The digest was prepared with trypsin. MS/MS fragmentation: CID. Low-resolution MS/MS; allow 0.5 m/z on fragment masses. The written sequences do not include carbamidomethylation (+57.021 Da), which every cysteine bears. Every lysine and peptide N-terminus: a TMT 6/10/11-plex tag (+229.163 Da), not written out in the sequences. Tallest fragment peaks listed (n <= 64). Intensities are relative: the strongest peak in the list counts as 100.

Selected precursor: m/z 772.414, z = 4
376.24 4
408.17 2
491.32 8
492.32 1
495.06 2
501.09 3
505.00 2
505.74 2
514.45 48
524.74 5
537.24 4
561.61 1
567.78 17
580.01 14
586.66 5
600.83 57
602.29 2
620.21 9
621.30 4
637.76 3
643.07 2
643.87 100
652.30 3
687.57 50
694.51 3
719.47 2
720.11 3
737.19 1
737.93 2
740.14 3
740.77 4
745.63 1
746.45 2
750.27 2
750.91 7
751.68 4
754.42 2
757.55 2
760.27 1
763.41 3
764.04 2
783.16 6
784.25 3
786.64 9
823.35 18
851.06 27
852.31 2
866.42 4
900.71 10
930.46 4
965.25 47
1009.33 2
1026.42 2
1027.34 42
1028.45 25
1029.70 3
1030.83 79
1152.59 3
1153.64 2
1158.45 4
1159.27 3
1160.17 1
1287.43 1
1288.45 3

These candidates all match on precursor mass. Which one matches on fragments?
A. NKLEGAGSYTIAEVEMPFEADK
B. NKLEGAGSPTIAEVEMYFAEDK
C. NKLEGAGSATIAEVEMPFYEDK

The answer is NKLEGAGSATIAEVEMPFYEDK, option C. Matched b and y ions per candidate: 5 for A, 7 for B and 21 for C.

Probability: 99%
Labelled peaks: 376.24 -> y1, 491.32 -> y2, 492.32 -> y2 iso1, 514.45 -> y6(2+), 580.01 -> y7(2+), 620.21 -> y3, 621.30 -> y3 iso1, 643.87 -> b9(2+), 750.91 -> b11(2+), 783.16 -> y4, 784.25 -> y4 iso1, 786.64 -> b12(2+), 851.06 -> b13(2+), 900.71 -> b14(2+) or y13(2+), 930.46 -> y5, 965.25 -> b15(2+), 1009.33 -> y6-H2O, 1027.34 -> y6, 1028.45 -> y6 iso1, 1030.83 -> b16(2+), 1152.59 -> b18(2+), 1158.45 -> y7, 1159.27 -> y7 iso1